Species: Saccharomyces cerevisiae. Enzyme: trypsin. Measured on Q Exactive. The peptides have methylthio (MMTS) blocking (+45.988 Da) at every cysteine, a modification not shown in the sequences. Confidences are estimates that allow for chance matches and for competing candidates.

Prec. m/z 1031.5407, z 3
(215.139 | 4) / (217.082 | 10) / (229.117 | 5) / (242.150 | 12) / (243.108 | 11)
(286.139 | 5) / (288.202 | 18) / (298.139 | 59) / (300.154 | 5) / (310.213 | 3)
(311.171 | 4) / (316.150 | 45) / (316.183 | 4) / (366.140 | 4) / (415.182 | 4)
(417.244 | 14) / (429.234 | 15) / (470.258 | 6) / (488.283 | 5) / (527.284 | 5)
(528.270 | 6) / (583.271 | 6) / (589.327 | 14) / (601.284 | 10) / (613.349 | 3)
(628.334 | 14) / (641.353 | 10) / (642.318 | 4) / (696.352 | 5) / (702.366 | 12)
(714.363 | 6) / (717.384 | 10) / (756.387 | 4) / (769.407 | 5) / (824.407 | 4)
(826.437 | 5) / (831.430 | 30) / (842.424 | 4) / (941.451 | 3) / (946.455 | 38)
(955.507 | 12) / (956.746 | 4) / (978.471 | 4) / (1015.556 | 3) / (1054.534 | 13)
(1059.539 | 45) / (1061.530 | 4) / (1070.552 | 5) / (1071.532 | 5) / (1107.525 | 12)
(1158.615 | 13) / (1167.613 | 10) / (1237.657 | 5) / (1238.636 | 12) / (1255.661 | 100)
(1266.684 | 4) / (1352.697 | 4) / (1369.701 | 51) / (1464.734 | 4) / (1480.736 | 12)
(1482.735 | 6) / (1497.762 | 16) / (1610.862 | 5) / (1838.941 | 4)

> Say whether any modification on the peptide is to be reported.
Negative.

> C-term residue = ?
Arginine, i.e. R.

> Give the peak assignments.
y2 = 288.202; y3 = 417.244; y4 = 488.283; y5 = 589.327; y6 = 717.384; y7 = 831.430; y8 = 946.455; y9 = 1059.539; y10 = 1158.615; y11 = 1255.661; y11^2+ = 628.334; y13 = 1497.762; y14 = 1610.862; y16 = 1838.941; b2 = 217.082; b3 = 316.150; b4 = 429.234; b6 = 601.284; b7 = 714.363; b8 = 842.424; b9 = 955.507; y11-18 = 1237.657; y11-17 = 1238.636; y13-17 = 1480.736; b3-18 = 298.139; b6-18 = 583.271; b7-18 = 696.352; b8-18 = 824.407; DL internal = 229.117; LQ internal = 242.150; QN internal = 243.108; IGD internal = 286.139; DLA internal = 300.154; PVL internal = 310.213; NPV internal = 311.171; DLAD internal = 415.182; DLQL internal = 470.258

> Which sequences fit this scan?
DTVIGDLQLDLADLLQNPVLDNQTAELR
Estimated confidence: 0.99
Runners-up: -

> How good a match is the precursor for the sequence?
The calculated value is m/z 1031.5419, and the resulting error is -1.1 ppm.

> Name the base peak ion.
m/z 1255.661, ion y11, the last 11 residues (PVLDNQTAELR), charge 1+.

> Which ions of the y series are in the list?
y2, y3, y4, y5, y6, y7, y8, y9, y10, y11, y13, y14 and y16.